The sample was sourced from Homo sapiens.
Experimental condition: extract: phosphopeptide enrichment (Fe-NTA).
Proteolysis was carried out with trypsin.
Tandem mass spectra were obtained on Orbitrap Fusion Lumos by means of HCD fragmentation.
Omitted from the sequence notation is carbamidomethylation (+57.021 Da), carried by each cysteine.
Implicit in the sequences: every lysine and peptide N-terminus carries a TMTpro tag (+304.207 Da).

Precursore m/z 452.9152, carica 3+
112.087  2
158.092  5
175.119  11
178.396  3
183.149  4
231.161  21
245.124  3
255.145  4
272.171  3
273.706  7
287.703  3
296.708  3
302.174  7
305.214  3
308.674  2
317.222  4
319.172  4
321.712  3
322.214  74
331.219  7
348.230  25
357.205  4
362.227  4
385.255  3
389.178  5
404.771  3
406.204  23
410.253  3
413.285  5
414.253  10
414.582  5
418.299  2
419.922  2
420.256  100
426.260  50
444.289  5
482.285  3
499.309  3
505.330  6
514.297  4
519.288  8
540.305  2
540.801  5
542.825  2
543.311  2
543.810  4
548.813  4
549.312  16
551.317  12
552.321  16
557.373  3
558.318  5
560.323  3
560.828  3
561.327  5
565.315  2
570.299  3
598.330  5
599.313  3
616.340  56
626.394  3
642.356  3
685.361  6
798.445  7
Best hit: S[+79.9663]LRPLSGSR 0.50; or S[+79.9663]LRLPSGSR 0.25; or anything else 0.25
The order of two neighbouring residues is in doubt.
Neutral mass: 1355.724 Da
Fragment ions for the first candidate: imm(R-NH3) at 112.087, y1-NH3+ at 158.092, y1+ at 175.119, y2-NH3+ at 245.124, cleaved tag at 305.214, y6++ at 308.674, y3+ at 319.172, b3-H3PO4++ at 322.214, y4-NH3+ at 389.178, y4+ at 406.204, precursor-H3PO4+++ at 420.256, b7-H3PO4++ at 499.309, y5+ at 519.288, b8-H3PO4++ at 542.825, y6-H2O+ at 598.330, y6-NH3+ at 599.313, y6+ at 616.340